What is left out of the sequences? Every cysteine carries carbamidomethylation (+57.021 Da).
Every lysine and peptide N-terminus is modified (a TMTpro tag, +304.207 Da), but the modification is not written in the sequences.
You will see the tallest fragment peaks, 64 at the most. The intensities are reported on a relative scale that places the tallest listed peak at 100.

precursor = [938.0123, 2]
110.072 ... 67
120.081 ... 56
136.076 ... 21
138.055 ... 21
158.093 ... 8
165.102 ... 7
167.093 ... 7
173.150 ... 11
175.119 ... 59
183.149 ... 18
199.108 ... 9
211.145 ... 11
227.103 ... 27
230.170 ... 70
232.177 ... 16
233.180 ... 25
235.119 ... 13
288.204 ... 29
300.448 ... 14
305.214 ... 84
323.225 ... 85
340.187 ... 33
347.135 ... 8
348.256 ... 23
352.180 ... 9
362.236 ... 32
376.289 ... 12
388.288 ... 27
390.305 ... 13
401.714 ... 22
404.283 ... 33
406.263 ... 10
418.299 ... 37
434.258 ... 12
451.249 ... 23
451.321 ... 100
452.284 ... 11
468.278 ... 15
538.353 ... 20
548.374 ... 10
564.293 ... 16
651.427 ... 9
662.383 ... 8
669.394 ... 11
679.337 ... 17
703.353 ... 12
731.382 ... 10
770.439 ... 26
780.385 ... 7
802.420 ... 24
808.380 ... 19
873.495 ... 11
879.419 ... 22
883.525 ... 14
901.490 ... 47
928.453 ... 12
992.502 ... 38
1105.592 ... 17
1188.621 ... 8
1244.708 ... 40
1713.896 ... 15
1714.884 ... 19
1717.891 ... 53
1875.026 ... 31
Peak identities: y1 at 451.321 | y2 at 538.353 | y3 at 669.394 | y4 at 770.439 | y5 at 883.525 | b1 at 362.236 | b3 at 679.337 | b4 at 808.380 | b5 at 879.419 | b6 at 992.502 | b7 at 1105.592 | b8-H2O at 1188.621 | a4 at 780.385 | precursor at 1875.026 | cleaved tag at 305.214
Candidate: GW[Oxidation]DEALLTMSK
Certainty: 75%
Lower-ranked matches: none close

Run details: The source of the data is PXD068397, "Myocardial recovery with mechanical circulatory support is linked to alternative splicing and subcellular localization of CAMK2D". Organism of origin: Homo sapiens. Protease for the digest: trypsin. Instrument = Q Exactive HF-X. Where isotope peaks gave a fragment's charge, it was converted to its singly charged m/z.